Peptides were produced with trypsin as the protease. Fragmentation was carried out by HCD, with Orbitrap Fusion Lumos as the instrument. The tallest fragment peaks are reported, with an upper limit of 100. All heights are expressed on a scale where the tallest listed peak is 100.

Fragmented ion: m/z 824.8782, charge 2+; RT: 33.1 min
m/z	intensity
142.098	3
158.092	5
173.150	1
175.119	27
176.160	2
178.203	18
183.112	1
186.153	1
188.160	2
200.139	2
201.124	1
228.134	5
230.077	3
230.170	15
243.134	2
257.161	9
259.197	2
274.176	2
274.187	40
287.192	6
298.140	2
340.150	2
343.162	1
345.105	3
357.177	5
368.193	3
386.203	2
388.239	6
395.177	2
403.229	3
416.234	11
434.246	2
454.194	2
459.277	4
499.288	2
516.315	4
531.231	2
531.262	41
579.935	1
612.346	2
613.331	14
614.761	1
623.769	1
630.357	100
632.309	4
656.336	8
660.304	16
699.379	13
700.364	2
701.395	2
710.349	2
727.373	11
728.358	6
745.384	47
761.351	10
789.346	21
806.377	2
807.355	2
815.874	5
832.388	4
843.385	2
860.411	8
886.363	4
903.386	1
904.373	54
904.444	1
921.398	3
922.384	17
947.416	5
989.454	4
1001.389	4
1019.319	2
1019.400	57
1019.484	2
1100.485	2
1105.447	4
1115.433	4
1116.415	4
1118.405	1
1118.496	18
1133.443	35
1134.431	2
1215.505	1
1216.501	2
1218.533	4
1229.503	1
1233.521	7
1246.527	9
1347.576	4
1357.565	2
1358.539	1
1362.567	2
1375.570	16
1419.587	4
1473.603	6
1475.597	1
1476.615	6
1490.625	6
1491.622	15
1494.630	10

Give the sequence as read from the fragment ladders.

Precursor m/z 824.8782 at 2+ works out to 1647.742 Da neutral mass.

y-ion ladder, read starting at the C-terminus, from H2O plus a proton (19.018):
y1 175.119: +156.101 = R
y2 274.187: +99.068 = V
y3 403.229: +129.042 = E
y4 516.315: +113.086 = L/I
y5 630.357: +114.042 = N
y6 745.384: +115.027 = a gap consistent with D
y7 860.411: +115.027 = D
y8 989.454: +129.043 = E
y9 1118.496: +129.042 = E
y10 1233.521: +115.025 = D
y11 1362.567: +129.046 = E
Difference between MH+ and the last y ion: 286.18 = G with the terminal +229.16

With a proton (1.007) as the starting point, the b ladder from the N-terminus reads:
b1 287.192: +286.185 = G with the terminal +229.16
b2 416.234: +129.042 = E
b3 531.262: +115.028 = D
b4 660.304: +129.042 = E
b5 789.346: +129.042 = E
b6 904.373: +115.027 = D
b7 1019.400: +115.027 = a gap consistent with D
b8 1133.443: +114.043 = N
b9 1246.527: +113.084 = L/I
b10 1375.570: +129.043 = E
Last b -> MH+ - H2O (whole peptide): 255.17 = a gap consistent with R + V

What the steps support is (+229.16)-GEDEED[gap 115.027]NLEVR; they leave the rest open. Each L may be isoleucine.

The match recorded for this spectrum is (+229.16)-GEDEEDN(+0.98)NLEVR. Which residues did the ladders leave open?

Gap 115.027 -> N(+0.98) (115.027)
Calculated mass 1647.743 Da; observed 1647.742 Da.

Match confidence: 99%
Matched peaks: y_1 175.119, y_2 274.187, y_3 403.229, y_4 516.315, y_5 630.357, y_6 745.384, y_7 860.411, y_8 989.454, y_9 1118.496, y_10 1233.521, y_11 1362.567, b_1 287.192, b_2 416.234, b_3 531.262, b_4 660.304, b_5 789.346, b_6 904.373, b_7 1019.400, b_8 1133.443, b_9 1246.527, b_10 1375.570, y_1-NH3 158.092, y_2-NH3 257.161, y_3-NH3 386.203, y_4-NH3 499.288, y_5-H2O 612.346, y_5-NH3 613.331, y_6-H2O 727.373, y_6-NH3 728.358, y_7-NH3 843.385, y_9-H2O 1100.485, y_10-H2O 1215.505, y_10-NH3 1216.501, b_6-H2O 886.363, b_7-H2O 1001.389, b_8-H2O 1115.433, b_8-NH3 1116.415, b_9-NH3 1229.503, b_10-H2O 1357.565, b_10-NH3 1358.539, a_1 259.197, a_2 388.239, a_4 632.309, a_5 761.351, a_8 1105.447, a_9 1218.533, a_10 1347.576, parent-H2O++ 815.874, int NL-CO 200.139, int NL 228.134, int N(+0.98)N 230.077, int LE 243.134, int N(+0.98)NL 343.162, int DN(+0.98)N 345.105, int NLE 357.177, intact tag 230.170